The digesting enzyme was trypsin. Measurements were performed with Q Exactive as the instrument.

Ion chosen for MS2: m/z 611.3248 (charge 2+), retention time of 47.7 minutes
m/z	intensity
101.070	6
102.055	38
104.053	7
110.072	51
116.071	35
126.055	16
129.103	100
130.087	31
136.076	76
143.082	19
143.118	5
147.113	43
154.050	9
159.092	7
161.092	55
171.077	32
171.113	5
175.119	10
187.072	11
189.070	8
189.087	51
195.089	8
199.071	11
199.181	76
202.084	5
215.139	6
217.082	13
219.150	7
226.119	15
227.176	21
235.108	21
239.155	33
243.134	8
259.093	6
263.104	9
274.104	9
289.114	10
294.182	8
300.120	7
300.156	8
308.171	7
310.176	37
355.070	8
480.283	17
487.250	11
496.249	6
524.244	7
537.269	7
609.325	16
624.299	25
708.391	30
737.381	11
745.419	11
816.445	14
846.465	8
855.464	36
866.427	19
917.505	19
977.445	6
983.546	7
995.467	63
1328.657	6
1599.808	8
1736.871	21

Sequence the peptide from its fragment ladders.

The neutral mass is 1220.635 Da for the 2+ precursor at m/z 611.3248.

y ions, from the C-terminus, starting at water plus a proton (19.018):
y1 147.113: +128.095 = K
y2 294.182: +147.069 = F
y4 537.269: +243.087 = a gap (could be D + Q, or E + N, or G + W, in either order)
y5 624.299: +87.030 = S
y6 737.381: +113.082 = L/I
y7 866.427: +129.046 = E
y8 995.467: +129.040 = E
Last y -> MH+ (whole peptide): 226.18 = a gap consistent with L/I + L/I

Combined: (226.18 Da)EELS(243.087 Da)FK. These steps give only the mass of each gap. I and L are not distinguished.

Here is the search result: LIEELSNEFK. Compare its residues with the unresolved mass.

The gap of 226.18 is LI, calculated 226.168.
The gap of 243.087 is NE, calculated 243.086.
The whole peptide comes to 1220.629 Da, against 1220.635 measured.

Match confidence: near certain
Fragment matches: 102.055 imm(E); 129.103 y1-18; 130.087 y1-17; 147.113 y1; 199.181 a2; 227.176 b2; 294.182 y2; 537.269 y4; 624.299 y5; 737.381 y6; 866.427 y7; 995.467 y8